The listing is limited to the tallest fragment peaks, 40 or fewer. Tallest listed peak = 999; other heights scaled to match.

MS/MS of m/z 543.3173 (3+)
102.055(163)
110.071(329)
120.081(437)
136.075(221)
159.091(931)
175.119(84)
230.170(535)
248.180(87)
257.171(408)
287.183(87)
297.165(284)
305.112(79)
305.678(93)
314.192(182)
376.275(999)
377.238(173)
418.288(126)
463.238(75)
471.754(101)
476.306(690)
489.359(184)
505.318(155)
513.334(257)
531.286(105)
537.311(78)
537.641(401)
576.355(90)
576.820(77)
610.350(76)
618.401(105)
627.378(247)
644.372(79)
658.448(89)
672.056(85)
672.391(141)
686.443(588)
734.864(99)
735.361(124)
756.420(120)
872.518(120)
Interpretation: [TMT6plex]-FVPLWENHK[TMT6plex], probability 99%
Mods: a TMT 6/10/11-plex tag on the N-terminus and a TMT 6/10/11-plex tag on K9
Formula: C73[13C]8H120N16[15N]2O17
Precursor error: +0.8 ppm
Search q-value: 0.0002
Measured neutral mass: 1626.930 Da
Explained peaks: 102.055 [immonium E]; 110.071 [immonium H]; 120.081 [immonium F]; 159.091 [immonium W]; 230.170 [cleaved tag]; 257.171 [y2++]; 305.678 [y3-NH3++]; 314.192 [y3++]; 376.275 [y1]; 377.238 [b1]; 463.238 [y5-NH3++]; 471.754 [y5++]; 476.306 [b2]; 513.334 [y2]; 537.311 [precursor-H2O+++]; 537.641 [precursor-NH3+++]; 576.820 [y7++]; 610.350 [y3-NH3]; 627.378 [y3]; 658.448 [a4]; 686.443 [b4]; 756.420 [y4]; 872.518 [b5]

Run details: The origin of the sample is Oceanidesulfovibrio marinus. Digested with trypsin. Instrument: Q Exactive Plus; fragmentation: HCD.